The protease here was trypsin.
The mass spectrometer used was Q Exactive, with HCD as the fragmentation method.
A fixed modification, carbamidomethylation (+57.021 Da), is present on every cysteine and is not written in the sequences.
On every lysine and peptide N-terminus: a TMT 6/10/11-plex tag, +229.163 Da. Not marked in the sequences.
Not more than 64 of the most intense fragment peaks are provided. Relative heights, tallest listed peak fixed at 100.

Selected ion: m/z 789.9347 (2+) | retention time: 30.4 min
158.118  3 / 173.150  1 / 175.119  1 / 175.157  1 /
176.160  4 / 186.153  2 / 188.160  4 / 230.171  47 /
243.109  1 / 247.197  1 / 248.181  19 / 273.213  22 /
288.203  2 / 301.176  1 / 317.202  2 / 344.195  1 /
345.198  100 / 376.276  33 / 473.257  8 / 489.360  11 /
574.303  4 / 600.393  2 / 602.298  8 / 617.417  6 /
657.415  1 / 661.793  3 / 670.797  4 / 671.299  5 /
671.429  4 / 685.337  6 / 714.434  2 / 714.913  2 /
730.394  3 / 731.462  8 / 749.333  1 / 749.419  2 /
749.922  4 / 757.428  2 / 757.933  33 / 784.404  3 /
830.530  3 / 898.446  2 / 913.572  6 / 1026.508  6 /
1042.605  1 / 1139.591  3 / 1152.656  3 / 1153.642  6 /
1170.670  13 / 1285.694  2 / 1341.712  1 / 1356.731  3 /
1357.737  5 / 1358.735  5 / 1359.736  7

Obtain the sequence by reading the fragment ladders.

Taking the precursor at m/z 789.9347 with its charge of 2+, we get a neutral mass of 1577.855 Da.

Stepping through the y ions from the C-terminus, beginning from water plus a proton (19.018):
y1 376.276: +357.258 = K(+229.16)
y2 489.360: +113.084 = L/I
y3 617.417: +128.057 = Q
y4 731.462: +114.045 = N
y5 830.530: +99.068 = V
Step from the final y ion to the whole peptide (MH+): 748.33 = residues left unassigned

b series, N-terminal end first, starting from the mass of a proton (1.007):
b1 345.198: +344.191 = tentatively D, after taking off the terminal +229.16
b2 473.257: +128.059 = Q
b3 602.298: +129.041 = E
b4 749.333: +147.035 = M(+15.99)

So far the sequence reads [gap 344.191]QEM(ox)VNQLK, with masses in place of the unread parts. L is written for L/I.

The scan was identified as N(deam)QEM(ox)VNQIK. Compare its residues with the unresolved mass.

(tmt)-N(deam) accounts for the 344.191 gap (calc. 344.190).
Peptide mass: 1577.849 Da (calculated).

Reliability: very high, 99%
Identified fragments: 230.171 intact tag; 243.109 NQ internal; 317.202 a1; 345.198 b1; 376.276 y1; 473.257 b2; 489.360 y2; 574.303 a3; 600.393 y3-NH3; 602.298 b3; 617.417 y3; 685.337 b4-CH4SO; 714.434 y4-NH3; 731.462 y4; 749.333 b4; 757.933 precursor-CH4SO++; 784.404 b5-CH4SO; 830.530 y5; 898.446 b6-CH4SO; 913.572 y6-CH4SO; 1026.508 b7-CH4SO; 1042.605 y7-CH4SO; 1139.591 b8-CH4SO; 1170.670 y8-CH4SO